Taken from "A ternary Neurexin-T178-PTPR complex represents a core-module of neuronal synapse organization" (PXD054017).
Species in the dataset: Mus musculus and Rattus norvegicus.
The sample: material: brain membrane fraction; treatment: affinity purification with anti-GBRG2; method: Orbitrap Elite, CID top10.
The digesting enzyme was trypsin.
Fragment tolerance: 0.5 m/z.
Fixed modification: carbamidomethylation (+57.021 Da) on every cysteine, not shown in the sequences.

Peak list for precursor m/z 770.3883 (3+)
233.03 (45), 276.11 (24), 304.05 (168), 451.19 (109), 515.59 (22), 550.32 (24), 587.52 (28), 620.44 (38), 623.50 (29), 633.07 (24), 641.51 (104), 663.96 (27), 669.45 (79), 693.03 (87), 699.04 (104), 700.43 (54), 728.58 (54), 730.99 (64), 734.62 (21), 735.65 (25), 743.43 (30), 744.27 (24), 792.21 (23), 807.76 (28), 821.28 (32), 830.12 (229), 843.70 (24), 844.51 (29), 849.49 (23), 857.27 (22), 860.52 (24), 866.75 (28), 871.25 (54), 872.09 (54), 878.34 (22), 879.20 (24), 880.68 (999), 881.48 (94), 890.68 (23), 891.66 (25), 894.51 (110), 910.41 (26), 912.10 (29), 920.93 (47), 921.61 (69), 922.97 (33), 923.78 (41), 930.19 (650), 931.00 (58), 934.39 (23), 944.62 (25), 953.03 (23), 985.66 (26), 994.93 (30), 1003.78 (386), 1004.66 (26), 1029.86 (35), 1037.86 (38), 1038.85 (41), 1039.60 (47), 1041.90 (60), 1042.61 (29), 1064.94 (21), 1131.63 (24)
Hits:
  (+27.99)-GFAFVTFDDHDSVDKIVIQK (85%)
PTMs: formylation on the N-terminus
Elemental formula: C106H157N25O33
Calculated mass: 2308.1376 Da
Precursor error: +2.4 ppm
Share of listed intensity explained: 62%
Measured neutral mass: 2308.143 Da
Fragment assignments: 880.68 y15++, 930.19 y16++, 1003.78 y17++, 830.12 y14++, 304.05 b3+, 451.19 b4+, 641.51 y11++ or b17+++, 699.04 y12++, 693.03 y18+++, 728.58 y6+, 233.03 b2+, 550.32 b5+, 276.11 a3+